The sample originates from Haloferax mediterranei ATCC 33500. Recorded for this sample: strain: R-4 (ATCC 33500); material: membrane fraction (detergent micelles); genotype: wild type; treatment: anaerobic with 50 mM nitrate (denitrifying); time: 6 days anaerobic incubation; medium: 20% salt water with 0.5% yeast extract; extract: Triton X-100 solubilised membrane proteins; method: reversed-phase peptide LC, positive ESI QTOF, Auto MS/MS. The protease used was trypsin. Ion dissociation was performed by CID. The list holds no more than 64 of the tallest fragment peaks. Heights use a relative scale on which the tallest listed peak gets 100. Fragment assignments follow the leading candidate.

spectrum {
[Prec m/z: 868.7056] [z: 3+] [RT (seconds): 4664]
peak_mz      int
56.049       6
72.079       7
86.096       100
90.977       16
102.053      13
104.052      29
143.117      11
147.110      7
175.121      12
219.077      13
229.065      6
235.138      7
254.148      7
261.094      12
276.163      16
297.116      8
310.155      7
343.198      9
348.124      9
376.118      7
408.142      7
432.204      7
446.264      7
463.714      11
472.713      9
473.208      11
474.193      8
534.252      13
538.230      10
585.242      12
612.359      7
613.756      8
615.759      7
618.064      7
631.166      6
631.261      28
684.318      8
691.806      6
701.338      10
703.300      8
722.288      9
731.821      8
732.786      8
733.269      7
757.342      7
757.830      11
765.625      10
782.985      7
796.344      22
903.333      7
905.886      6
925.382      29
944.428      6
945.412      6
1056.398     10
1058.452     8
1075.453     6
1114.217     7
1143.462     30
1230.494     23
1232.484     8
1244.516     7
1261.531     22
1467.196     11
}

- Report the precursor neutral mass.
  It is 2603.095 Da, since (m/z − 1.00728) × 3 gives that value.

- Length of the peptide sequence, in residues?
  23 amino acid residues.

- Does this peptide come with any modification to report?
  No, there is none to report.

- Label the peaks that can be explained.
  175.121,y1
276.163,y2
534.252,y4
796.344,y6
925.382,y7
1143.462,y9
1230.494,y10
615.759,y10++
343.198,b3
701.338,b7
944.428,b9
1075.453,b10
1261.531,b12
631.261,y5-H2O
691.806,y12-H2O++
585.242,b6-NH3
684.318,b7-NH3
1058.452,b10-NH3
1244.516,b12-NH3
219.077,int(SM)
376.118,int(DME)
72.079,immonium V
86.096,immonium L/I
104.052,immonium M

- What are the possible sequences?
  QLTGSDVQDMEGLSSMEFDEETR
Confidence: 0.99

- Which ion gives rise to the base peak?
  m/z 86.096 represents immonium L/I, namely the immonium ion of leucine or isoleucine.

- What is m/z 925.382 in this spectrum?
  Peak m/z 925.382 -> y7: the last 7 residues (EFDEETR), charge 1+.